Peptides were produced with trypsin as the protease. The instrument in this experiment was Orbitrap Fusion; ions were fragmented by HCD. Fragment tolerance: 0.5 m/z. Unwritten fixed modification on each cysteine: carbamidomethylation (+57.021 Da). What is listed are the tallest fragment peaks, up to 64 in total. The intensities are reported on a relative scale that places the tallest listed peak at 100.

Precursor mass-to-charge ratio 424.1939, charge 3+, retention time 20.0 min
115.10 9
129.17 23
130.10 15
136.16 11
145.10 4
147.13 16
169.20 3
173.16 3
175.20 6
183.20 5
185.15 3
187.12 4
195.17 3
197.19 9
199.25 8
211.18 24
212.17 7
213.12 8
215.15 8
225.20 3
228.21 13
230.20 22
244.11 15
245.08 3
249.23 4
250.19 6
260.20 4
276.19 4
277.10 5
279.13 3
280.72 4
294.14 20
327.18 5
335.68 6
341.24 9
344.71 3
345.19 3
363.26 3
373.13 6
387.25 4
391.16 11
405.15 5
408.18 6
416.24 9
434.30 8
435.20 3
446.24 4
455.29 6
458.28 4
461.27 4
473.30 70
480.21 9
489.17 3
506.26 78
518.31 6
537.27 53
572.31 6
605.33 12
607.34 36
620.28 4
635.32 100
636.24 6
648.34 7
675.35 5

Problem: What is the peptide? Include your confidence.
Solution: ARYDEVGGEM[Oxidation]K (0.99)

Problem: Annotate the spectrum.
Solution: 635.32 (b5); 506.26 (b4); 537.27 (y5); 211.18 (b2-NH3); 129.17 (y1-H2O); 294.14 (y2); 147.13 (y1); 228.21 (b2); 136.16 (imm Y); 391.16 (b3); 480.21 (y4); 405.15 (y3-H2O); 277.10 (y2-NH3); 276.19 (y2-H2O); 363.26 (a3)

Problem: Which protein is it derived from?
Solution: Tr-type G domain-containing protein (AB1Y20_019518, A0AB34JRC3), residues 175 to 185.

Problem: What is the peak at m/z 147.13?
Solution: m/z 147.13: y1, the last residue (K), charge 1+.